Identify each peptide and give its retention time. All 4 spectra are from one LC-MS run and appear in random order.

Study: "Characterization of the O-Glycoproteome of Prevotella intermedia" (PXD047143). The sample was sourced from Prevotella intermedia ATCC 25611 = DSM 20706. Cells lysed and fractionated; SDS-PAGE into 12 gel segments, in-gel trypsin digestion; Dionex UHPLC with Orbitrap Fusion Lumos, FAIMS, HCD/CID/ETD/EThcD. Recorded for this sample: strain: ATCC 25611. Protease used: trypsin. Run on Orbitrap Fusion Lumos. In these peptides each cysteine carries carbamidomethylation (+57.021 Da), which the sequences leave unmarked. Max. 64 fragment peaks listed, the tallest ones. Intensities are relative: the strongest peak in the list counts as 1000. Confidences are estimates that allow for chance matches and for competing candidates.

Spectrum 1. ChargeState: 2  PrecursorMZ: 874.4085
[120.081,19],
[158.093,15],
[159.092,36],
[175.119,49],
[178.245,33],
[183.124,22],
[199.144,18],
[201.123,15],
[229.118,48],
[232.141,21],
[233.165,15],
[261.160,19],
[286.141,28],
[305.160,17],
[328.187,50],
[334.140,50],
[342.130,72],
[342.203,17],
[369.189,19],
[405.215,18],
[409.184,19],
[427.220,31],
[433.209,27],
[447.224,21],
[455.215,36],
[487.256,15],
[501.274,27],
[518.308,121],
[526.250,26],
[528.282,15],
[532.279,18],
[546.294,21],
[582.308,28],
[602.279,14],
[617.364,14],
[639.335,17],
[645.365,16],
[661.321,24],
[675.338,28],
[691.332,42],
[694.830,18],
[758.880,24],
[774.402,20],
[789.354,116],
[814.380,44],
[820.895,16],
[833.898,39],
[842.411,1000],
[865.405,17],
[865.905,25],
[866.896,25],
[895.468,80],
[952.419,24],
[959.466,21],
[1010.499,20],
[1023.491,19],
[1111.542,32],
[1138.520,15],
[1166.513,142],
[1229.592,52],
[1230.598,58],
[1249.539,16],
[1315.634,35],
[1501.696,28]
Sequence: [Delta:H(2)C(2)]-RGEGFTDYVDM[Oxidation]IFR 85%
Peak labels: 120.081 imm(F); 158.093 y1-NH3; 175.119 y1; 183.124 b1; 305.160 y2-NH3; 369.189 b3; 409.184 b4-NH3; 518.308 y4-CH4SO; 526.250 b9(2+); 582.308 y4; 789.354 b7; 842.411 prec-CH4SO(2+); 865.405 prec-H2O(2+); 865.905 prec-H2O(2+)+i; 895.468 y7-CH4SO; 952.419 b8; 959.466 y7; 1010.499 y8-CH4SO; 1111.542 y9-CH4SO; 1138.520 a10; 1166.513 b10; 1315.634 y11-CH4SO; 1501.696 y13-CH4SO
Eluted at 49.8 min

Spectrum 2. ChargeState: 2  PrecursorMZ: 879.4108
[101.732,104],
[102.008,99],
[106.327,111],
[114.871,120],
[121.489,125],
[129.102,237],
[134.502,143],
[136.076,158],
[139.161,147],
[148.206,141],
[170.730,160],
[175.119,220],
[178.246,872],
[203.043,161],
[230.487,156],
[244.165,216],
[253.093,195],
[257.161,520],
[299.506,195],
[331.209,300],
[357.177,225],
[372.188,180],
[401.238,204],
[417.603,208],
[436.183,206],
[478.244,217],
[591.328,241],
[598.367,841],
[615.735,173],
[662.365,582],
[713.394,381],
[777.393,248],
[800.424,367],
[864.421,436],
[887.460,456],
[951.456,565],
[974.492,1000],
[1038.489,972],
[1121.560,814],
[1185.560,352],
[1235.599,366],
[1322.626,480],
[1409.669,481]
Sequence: GGGLSSNFSSSN[Deamidated]AIM[Oxidation]GVR 99%
Peak labels: 175.119 y1; 257.161 y2-NH3; 331.209 y3; 372.188 b5; 436.183 internal-SSNF; 478.244 y4; 591.328 y5; 598.367 y6-CH4SO; 662.365 y6; 713.394 y7-CH4SO; 777.393 y7; 800.424 y8-CH4SO; 864.421 y8; 887.460 y9-CH4SO; 951.456 y9; 974.492 y10-CH4SO; 1038.489 y10; 1121.560 y11-CH4SO; 1185.560 y11; 1235.599 y12-CH4SO; 1322.626 y13-CH4SO; 1409.669 y14-CH4SO
Eluted at 34.7 min

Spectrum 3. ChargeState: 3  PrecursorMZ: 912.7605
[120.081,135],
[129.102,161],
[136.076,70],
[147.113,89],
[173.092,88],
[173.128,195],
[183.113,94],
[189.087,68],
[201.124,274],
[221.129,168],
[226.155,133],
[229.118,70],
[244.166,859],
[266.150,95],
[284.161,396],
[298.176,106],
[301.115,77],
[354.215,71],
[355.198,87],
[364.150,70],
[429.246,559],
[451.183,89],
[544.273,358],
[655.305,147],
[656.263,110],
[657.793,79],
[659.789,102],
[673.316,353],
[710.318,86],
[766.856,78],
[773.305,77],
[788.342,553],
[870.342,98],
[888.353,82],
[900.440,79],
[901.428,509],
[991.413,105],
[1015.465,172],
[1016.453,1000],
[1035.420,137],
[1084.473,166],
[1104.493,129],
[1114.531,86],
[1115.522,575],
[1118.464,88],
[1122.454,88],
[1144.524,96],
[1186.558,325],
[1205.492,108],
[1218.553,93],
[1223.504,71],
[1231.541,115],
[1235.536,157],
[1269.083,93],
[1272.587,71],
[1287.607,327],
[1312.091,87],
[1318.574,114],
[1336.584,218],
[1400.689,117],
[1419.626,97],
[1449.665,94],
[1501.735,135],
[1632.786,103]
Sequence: ISTFDSGSTHAMTLTAVDLDEN[Deamidated]GQPK 99%
Peak labels: 120.081 imm(F); 129.102 y1-H2O; 147.113 y1; 173.092 internal-TA; 173.128 a2; 183.113 b2-H2O; 189.087 internal-ST; 201.124 b2; 226.155 y2-H2O; 229.118 internal-DL; 244.166 y2; 284.161 b3-H2O; 301.115 internal-N[Deamidated]GQ; 354.215 y3-H2O; 355.198 y3-NH3; 364.150 internal-TFD; 429.246 y4; 451.183 internal-STFD; 544.273 y5; 655.305 y6-H2O; 659.789 b13-H2O(2+); 673.316 y6; 766.856 b15-H2O(2+); 788.342 y7; 901.428 y8; 1016.453 y9; 1104.493 b11; 1115.522 y10; 1144.524 y22(2+); 1186.558 y11; 1235.536 b12; 1287.607 y12; 1312.091 y25(2+); 1318.574 b13-H2O; 1336.584 b13; 1400.689 y13; 1449.665 b14; 1501.735 y14; 1632.786 y15
Eluted at 41.7 min

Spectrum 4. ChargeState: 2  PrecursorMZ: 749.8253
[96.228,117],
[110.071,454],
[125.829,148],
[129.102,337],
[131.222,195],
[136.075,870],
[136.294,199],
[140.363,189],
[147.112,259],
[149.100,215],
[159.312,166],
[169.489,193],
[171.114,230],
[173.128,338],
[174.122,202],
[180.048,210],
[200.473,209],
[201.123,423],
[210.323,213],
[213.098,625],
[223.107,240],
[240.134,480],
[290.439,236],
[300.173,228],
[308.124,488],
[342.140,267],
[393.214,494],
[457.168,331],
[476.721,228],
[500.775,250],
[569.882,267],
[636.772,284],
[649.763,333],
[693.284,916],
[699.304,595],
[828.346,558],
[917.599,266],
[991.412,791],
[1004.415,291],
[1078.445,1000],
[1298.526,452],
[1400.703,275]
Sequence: ISGYSYENKDEHG 99%
Peak labels: 110.071 imm(H); 136.075 imm(Y); 173.128 a2; 201.123 b2; 213.098 y2; 240.134 b3-H2O; 308.124 internal-SGY; 342.140 y3; 457.168 y4; 649.763 y11(2+); 693.284 y12(2+); 699.304 y6; 828.346 y7; 991.412 y8; 1078.445 y9; 1298.526 y11
Eluted at 21.2 min